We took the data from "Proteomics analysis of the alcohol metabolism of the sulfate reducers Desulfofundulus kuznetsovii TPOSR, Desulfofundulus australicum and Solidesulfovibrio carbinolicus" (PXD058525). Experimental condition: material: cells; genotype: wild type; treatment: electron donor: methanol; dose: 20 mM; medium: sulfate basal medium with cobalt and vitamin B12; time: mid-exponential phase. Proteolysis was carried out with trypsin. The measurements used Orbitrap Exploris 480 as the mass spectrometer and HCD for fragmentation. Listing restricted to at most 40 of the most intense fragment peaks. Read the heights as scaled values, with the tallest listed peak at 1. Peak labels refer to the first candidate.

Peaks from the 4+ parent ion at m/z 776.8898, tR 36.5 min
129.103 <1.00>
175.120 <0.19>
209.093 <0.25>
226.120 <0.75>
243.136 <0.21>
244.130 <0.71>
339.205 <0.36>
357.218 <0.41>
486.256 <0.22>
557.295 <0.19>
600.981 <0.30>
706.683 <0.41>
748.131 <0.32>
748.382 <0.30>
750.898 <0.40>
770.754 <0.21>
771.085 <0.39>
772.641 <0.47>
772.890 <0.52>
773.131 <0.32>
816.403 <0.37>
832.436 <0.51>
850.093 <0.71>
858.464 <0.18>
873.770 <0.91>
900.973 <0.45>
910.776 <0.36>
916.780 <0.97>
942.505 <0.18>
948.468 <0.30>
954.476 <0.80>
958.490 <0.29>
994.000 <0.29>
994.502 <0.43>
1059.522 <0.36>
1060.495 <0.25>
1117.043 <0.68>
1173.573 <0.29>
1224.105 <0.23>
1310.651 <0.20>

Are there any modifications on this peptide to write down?
None to report.

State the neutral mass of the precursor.
Neutral mass: 3103.530 Da; formula: (m/z − 1.00728) × 4.

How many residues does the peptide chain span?
Peptide length = 27 residues.

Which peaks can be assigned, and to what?
175.120: y_1; 226.120: b_2-18; 243.136: int. LE; 244.130: b_2; 339.205: b_3-18; 357.218: b_3; 486.256: b_4; 557.295: b_5; 600.981: y_15^3; 706.683: y_18^3; 748.131: y_26^4; 748.382: y_26^4 M+1; 750.898: y_13^2; 772.641: prec-17^4; 772.890: prec-17^4 M+1; 816.403: y_21^3; 832.436: y_14^2; 850.093: y_22^3; 873.770: y_23^3; 900.973: y_15^2; 916.780: y_24^3; 954.476: y_25^3; 958.490: y_16^2; 994.000: y_17^2; 994.502: y_17^2 M+1; 1059.522: y_18^2; 1117.043: y_19^2; 1173.573: y_20^2; 1224.105: y_21^2

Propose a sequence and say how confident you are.
#1 DKLEATTLDMADHYQEEQVAAMLAVRR (firm)